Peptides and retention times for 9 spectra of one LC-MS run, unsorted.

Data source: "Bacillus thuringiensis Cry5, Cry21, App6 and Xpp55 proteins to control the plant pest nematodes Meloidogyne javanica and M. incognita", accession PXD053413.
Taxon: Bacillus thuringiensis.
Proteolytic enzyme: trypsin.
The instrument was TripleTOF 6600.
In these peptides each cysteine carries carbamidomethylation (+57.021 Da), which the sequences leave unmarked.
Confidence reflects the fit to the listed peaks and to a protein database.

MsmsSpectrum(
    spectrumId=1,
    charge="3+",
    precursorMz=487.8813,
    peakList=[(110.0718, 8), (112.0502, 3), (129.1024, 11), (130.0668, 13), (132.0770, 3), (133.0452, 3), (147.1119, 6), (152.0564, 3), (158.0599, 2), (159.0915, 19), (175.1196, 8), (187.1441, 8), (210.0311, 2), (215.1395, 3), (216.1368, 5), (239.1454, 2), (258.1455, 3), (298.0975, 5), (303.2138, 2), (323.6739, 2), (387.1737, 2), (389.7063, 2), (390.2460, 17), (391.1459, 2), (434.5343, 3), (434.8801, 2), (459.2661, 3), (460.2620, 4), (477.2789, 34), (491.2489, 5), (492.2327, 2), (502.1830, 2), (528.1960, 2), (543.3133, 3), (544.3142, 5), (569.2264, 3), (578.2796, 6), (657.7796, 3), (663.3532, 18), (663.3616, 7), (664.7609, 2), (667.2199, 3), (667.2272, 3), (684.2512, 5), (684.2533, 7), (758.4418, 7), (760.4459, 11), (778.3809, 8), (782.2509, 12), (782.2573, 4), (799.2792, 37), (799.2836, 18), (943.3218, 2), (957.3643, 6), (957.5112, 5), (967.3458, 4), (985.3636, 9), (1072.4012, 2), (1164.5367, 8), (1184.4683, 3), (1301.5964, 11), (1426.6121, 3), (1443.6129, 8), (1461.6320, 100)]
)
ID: CHRDDDWSSKR
Match confidence: 0.99
What each peak is: 110.07 H immonium, 133.05 a1, 159.09 W immonium, 175.12 y1, 239.15 y4++, 298.10 b2, 303.21 y2, 323.67 y5-NH3++, 390.25 y3, 434.53 y10+++, 459.27 y4-H2O, 477.28 y4, 569.23 b4, 663.35 y5, 667.23 b5-NH3, 684.25 b5, 778.38 y6, 782.25 b6-NH3, 799.28 b6, 957.36 a7, 967.35 b7-H2O, 985.36 b7, 1072.40 b8, 1164.54 y9, 1301.60 y10, 1461.63 precursor
Retention time: 14.1 min

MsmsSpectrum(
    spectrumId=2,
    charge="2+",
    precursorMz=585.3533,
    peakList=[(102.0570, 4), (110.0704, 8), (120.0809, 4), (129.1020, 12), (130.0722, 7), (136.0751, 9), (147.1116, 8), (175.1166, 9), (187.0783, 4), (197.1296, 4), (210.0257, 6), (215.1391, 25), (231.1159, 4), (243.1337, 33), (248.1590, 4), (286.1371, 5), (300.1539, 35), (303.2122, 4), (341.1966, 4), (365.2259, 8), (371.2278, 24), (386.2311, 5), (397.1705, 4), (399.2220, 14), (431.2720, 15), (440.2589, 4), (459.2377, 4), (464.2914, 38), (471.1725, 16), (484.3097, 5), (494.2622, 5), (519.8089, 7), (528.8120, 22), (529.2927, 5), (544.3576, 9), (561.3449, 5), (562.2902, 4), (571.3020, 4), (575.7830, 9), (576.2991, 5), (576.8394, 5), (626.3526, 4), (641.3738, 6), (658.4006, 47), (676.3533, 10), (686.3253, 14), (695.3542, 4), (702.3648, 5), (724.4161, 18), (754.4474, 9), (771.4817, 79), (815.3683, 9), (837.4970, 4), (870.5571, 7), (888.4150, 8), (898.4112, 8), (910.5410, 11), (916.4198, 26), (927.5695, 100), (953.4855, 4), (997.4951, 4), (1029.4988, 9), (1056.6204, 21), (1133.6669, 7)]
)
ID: LEGVINIQKR
Match confidence: 0.99
What each peak is: 175.12 y1, 215.14 a2, 243.13 b2, 286.14 internal EGV, 300.15 b3, 303.21 y2, 371.23 a4, 399.22 b4, 431.27 y3, 464.29 y8++, 519.81 y9-H2O++, 528.81 y9++, 544.36 y4, 576.84 precursor-NH3++, 626.35 b6, 641.37 y5-NH3, 658.40 y5, 754.45 y6-NH3, 771.48 y6, 870.56 y7, 910.54 y8-NH3, 927.57 y8, 1056.62 y9
Retention time: 17.4 min

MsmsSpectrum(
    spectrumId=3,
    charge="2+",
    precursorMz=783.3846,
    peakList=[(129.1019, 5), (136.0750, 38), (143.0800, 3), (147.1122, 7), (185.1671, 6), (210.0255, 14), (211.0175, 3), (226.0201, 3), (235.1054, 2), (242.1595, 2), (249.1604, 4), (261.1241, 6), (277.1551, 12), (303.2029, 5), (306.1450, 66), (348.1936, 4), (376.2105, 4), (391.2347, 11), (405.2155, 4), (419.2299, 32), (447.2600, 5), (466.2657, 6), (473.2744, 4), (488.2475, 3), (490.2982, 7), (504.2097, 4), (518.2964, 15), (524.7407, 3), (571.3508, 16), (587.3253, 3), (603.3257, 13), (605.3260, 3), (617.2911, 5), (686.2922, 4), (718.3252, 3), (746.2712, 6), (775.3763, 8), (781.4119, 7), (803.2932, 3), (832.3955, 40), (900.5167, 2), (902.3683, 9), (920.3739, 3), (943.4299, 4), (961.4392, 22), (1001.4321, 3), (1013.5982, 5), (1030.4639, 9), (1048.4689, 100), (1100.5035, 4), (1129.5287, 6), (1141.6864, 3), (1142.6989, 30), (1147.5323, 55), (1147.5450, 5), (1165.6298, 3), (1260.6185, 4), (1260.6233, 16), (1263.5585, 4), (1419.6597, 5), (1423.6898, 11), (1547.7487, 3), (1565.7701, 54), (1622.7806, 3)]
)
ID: AAYLVSEGGDHYGVK
Match confidence: 0.99
What each peak is: 129.10 y1-H2O, 136.08 Y immonium, 143.08 b2, 147.11 y1, 249.16 internal YL-CO, 277.16 internal YL, 303.20 y3, 306.15 b3, 348.19 internal AYL, 391.23 a4, 419.23 b4, 447.26 internal AYLV, 466.27 y4, 518.30 b5, 524.74 y10++, 587.33 b6-H2O, 603.33 y5, 605.33 b6, 775.38 y7, 832.40 y8, 943.43 y9-H2O, 961.44 y9, 1030.46 y10-H2O, 1048.47 y10, 1100.50 b11, 1129.53 y11-H2O, 1147.53 y11, 1260.62 y12, 1263.56 b12, 1419.66 b14, 1423.69 y13, 1565.77 precursor
Retention time: 17.6 min

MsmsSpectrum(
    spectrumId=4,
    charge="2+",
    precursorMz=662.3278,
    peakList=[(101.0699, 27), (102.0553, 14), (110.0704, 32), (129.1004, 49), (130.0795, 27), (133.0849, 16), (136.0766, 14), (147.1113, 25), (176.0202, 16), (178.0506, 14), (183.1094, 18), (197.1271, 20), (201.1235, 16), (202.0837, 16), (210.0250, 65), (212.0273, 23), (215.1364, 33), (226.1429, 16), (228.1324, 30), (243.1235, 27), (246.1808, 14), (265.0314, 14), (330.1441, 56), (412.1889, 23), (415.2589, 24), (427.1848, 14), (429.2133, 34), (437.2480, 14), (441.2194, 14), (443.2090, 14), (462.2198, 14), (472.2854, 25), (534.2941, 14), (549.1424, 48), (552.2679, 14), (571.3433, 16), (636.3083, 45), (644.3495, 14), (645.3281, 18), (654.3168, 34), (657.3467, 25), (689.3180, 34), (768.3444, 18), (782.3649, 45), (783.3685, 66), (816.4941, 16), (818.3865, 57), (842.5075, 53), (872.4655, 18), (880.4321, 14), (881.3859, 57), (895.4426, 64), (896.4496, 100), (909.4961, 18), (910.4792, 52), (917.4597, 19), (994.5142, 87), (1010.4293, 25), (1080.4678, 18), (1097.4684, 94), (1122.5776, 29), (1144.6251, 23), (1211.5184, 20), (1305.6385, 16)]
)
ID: SNQVIETDVYR
Match confidence: 0.99
What each peak is: 101.07 Q immonium, 102.06 E immonium, 136.08 Y immonium, 202.08 b2, 330.14 b3, 412.19 b4-NH3, 429.21 b4, 437.25 y3, 552.27 y4, 636.31 y5-NH3, 654.32 b6-NH3, 782.36 y6, 895.44 y7, 994.51 y8, 1122.58 y9
Retention time: 17.5 min

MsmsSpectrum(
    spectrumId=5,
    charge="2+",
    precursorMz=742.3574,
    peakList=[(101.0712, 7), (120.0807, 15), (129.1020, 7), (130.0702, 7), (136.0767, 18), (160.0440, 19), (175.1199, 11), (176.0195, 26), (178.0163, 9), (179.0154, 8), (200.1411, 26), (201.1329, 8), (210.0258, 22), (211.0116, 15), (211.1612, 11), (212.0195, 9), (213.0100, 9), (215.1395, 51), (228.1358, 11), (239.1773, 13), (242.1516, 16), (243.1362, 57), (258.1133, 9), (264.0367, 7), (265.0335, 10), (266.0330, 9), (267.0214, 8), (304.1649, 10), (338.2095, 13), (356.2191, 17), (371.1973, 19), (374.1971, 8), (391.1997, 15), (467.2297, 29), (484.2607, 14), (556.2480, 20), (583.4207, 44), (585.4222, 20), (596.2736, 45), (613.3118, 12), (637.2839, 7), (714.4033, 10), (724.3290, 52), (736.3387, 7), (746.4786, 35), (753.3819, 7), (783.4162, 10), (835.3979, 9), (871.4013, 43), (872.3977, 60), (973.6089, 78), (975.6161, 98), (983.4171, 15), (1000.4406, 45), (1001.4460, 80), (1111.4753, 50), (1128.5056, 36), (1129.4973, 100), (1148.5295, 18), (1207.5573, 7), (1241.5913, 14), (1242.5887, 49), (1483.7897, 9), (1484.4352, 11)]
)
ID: ELLQEFQEYER
Match confidence: 0.99
What each peak is: 101.07 Q immonium, 120.08 F immonium, 136.08 Y immonium, 175.12 y1, 215.14 a2, 243.14 b2, 304.16 y2, 338.21 b3-H2O, 356.22 b3, 371.20 internal LQE, 467.23 y3, 556.25 y8-NH3++, 596.27 y4, 724.33 y5, 871.40 y6, 983.42 y7-NH3, 1000.44 y7, 1111.48 y8-NH3, 1128.51 y8, 1241.59 y9
Retention time: 22.4 min

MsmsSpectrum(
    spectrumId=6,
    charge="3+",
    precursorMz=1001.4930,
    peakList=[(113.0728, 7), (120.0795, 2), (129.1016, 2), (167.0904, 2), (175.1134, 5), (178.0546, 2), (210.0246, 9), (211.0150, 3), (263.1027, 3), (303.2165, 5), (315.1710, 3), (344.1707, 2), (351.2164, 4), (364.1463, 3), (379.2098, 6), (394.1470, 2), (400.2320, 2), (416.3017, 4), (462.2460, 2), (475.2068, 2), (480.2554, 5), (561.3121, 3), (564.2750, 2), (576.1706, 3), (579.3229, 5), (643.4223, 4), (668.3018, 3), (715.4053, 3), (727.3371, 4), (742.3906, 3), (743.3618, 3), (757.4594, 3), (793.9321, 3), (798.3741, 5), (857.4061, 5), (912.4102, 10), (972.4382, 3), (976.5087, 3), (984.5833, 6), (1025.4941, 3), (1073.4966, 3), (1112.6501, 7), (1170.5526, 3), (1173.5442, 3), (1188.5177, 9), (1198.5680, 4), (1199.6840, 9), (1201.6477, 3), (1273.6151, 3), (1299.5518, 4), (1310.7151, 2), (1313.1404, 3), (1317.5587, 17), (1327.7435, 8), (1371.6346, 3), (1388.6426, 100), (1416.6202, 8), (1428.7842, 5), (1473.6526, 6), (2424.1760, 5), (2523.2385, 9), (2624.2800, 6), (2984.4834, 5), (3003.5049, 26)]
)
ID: ALGHTVYDDTDEVGTTQSQNLNNIIRK
Match confidence: 0.99
What each peak is: 129.10 y1-H2O, 303.22 y2, 351.22 a4, 379.21 b4, 416.30 y3, 462.25 b5-H2O, 480.26 b5, 561.31 b6-H2O, 579.32 b6, 643.42 y5, 742.39 b7, 757.46 y6, 793.93 y14++, 857.41 b8, 972.44 b9, 984.58 y8, 1073.50 b10, 1112.65 y9, 1188.52 b11, 1199.68 y10, 1299.55 b12-H2O, 1310.72 y11-NH3, 1317.56 b12, 1327.74 y11, 1416.62 b13, 1428.78 y12, 1473.65 b14, 2424.18 y21, 2523.24 y22, 2624.28 y23
Retention time: 19.5 min

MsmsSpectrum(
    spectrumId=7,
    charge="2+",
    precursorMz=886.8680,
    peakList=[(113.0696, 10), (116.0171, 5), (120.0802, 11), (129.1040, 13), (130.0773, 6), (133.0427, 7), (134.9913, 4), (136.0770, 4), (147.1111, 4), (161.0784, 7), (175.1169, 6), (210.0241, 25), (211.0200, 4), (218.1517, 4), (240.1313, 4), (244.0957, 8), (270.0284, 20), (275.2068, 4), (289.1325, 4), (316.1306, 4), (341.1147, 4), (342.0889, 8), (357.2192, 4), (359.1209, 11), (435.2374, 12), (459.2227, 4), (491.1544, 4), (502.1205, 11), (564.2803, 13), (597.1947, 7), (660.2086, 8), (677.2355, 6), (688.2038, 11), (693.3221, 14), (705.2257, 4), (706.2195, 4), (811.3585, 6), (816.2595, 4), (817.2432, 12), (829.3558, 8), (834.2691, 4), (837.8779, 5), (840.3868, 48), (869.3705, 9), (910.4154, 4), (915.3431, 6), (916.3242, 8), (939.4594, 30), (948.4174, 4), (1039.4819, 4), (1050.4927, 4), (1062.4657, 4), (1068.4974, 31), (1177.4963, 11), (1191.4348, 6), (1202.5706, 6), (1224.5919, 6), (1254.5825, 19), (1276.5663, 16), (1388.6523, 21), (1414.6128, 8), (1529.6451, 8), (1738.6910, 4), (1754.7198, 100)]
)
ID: QDDCWEVFEECKK
Match confidence: 0.99
What each peak is: 120.08 F immonium, 133.04 C(cam) immonium, 147.11 y1, 244.10 b2, 275.21 y2, 289.13 internal CK, 316.13 internal WE, 341.11 b3-H2O, 342.09 b3-NH3, 359.12 b3, 435.24 y3, 502.12 b4-NH3, 564.28 y4, 677.24 a5, 688.20 b5-NH3, 693.32 y5, 705.23 b5, 816.26 b6-H2O, 817.24 b6-NH3, 834.27 b6, 840.39 y6, 916.32 b7-NH3, 939.46 y7, 1050.49 y8-H2O, 1068.50 y8, 1191.43 b9-H2O, 1254.58 y9, 1414.61 y10, 1529.65 y11
Retention time: 20.1 min

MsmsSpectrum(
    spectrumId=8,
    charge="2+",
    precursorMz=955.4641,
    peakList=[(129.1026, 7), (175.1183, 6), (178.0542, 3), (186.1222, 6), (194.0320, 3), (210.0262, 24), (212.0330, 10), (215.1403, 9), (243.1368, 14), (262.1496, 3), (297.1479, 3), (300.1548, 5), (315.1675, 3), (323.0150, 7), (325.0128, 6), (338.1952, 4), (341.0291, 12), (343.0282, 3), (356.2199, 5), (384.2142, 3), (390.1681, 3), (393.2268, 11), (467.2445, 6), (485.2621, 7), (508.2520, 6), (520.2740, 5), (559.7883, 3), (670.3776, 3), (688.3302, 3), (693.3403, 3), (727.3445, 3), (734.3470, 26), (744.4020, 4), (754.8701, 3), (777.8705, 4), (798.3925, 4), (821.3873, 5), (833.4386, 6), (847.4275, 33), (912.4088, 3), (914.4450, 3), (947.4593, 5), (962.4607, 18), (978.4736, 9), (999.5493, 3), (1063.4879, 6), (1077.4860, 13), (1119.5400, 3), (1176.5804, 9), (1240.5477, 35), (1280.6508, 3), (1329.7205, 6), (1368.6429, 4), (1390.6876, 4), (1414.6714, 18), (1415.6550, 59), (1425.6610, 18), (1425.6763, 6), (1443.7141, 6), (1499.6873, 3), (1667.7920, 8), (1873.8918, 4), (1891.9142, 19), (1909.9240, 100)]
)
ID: EILEGKYDDLPEDAFR
Match confidence: 0.99
What each peak is: 175.12 y1, 215.14 a2, 243.14 b2, 300.15 internal LEG, 315.17 internal EGK, 356.22 b3, 393.23 y3, 467.24 b4-H2O, 485.26 b4, 508.25 y4, 670.38 b6, 734.35 y6, 833.44 b7, 847.43 y7, 962.46 y8, 1063.49 b9, 1077.49 y9, 1176.58 b10, 1240.55 y10, 1368.64 y11, 1425.66 y12, 1499.69 b13-H2O, 1667.79 y14, 1909.92 precursor
Retention time: 21.4 min

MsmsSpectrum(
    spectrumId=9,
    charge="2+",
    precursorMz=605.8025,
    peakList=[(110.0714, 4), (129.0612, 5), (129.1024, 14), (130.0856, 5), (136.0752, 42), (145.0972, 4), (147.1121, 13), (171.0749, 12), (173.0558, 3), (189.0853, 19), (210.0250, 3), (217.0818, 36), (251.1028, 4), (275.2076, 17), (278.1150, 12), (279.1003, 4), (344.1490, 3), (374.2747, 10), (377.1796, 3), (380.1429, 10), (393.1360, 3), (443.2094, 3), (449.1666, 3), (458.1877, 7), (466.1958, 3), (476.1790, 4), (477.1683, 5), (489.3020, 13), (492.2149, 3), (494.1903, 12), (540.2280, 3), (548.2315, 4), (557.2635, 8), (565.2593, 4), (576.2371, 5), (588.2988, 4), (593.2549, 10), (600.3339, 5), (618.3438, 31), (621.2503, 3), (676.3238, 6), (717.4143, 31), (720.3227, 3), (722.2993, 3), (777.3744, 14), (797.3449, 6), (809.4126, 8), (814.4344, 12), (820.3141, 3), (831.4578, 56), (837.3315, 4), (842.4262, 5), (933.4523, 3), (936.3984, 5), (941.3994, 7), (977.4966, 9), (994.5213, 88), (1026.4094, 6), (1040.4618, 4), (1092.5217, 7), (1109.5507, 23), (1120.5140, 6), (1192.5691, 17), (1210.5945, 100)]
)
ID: TDYNVEDVKK
Match confidence: 0.99
What each peak is: 129.10 y1-H2O, 130.09 y1-NH3, 136.08 Y immonium, 147.11 y1, 189.09 a2, 217.08 b2, 275.21 y2, 278.12 internal YN, 374.27 y3, 377.18 internal YNV, 380.14 b3, 458.19 internal NVED, 466.20 a4, 476.18 b4-H2O, 477.17 b4-NH3, 489.30 y4, 494.19 b4, 565.26 a5, 576.24 b5-NH3, 593.25 b5, 600.33 y5-H2O, 618.34 y5, 717.41 y6, 722.30 b6, 814.43 y7-NH3, 820.31 b7-NH3, 831.46 y7, 837.33 b7, 936.40 b8, 977.50 y8-NH3, 994.52 y8, 1092.52 y9-NH3, 1109.55 y9, 1210.59 precursor
Retention time: 15.4 min